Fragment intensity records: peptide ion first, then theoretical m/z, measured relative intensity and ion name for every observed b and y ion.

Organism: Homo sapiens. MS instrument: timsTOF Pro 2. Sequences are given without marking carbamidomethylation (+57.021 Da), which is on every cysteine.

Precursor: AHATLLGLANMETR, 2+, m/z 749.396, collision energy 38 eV
(209.103,957) b2+
(280.140,804) b3+
(494.272,913) b5+
(607.356,685) b6+
(650.293,674) y5+
(664.378,533) b7+
(721.330,576) y6+
(777.462,446) b8+
(834.414,478) y7+
(891.435,1000) y8+
(1004.519,848) y9+
(1117.603,261) y10+
(1218.651,207) y11+
(1289.688,815) y12+

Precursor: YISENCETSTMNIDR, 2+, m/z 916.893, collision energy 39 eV
(277.155,579) b2+
(364.187,802) b3+
(493.229,512) b4+
(517.273,653) y4+
(648.313,174) y5+
(749.361,703) y6+
(767.303,421) b6+
(836.393,1000) y7+
(896.345,545) b7+
(937.441,628) y8+
(997.393,281) b8+
(1066.483,653) y9+
(1226.514,157) y10+
(1340.557,182) y11+

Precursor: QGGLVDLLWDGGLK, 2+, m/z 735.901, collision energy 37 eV
(243.109,356) b3+
(317.218,335) y3+
(356.193,403) b4+
(374.240,429) y4+
(455.261,225) b5+
(489.267,157) y5+
(570.288,366) b6+
(675.346,702) y6+
(683.372,366) b7+
(788.430,1000) y7+
(796.456,304) b8+
(901.514,246) y8+
(1016.541,900) y9+
(1097.563,120) b10+
(1115.609,319) y10+
(1228.694,47) y11+
(1285.715,141) y12+
(1342.737,251) y13+

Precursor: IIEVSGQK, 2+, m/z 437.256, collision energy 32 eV
(332.193,1000) y3+
(419.225,388) y4+
(518.293,432) y5+
(647.336,552) y6+
(727.398,399) b7+
(760.420,377) y7+

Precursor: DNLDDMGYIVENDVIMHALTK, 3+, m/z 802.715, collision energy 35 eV
(343.161,513) b3+
(569.341,734) y5+
(573.215,363) b5+
(685.361,823) y12++
(700.381,734) y6+
(704.256,230) b6+
(741.903,513) y13++
(761.277,239) b7+
(813.465,301) y7+
(823.435,540) y14++
(851.945,363) y15++
(912.534,363) y8+
(917.466,1000) y16++
(974.979,796) y17++
(1032.492,611) y18++
(1141.603,354) y10+
(1369.714,434) y12+
(1482.798,655) y13+

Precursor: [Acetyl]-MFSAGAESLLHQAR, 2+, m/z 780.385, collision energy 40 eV
(374.215,709) y3+
(408.159,861) b3+
(479.196,1000) b4+
(511.274,646) y4+
(536.217,658) b5+
(607.254,418) b6+
(736.297,684) b7+
(737.442,646) y6+
(823.329,759) b8+
(824.474,633) y7+
(953.516,646) y8+
(1024.553,468) y9+
(1081.575,684) y10+
(1152.612,165) y11+
(1239.644,291) y12+
(1385.652,127) b13+
(1386.712,139) y13+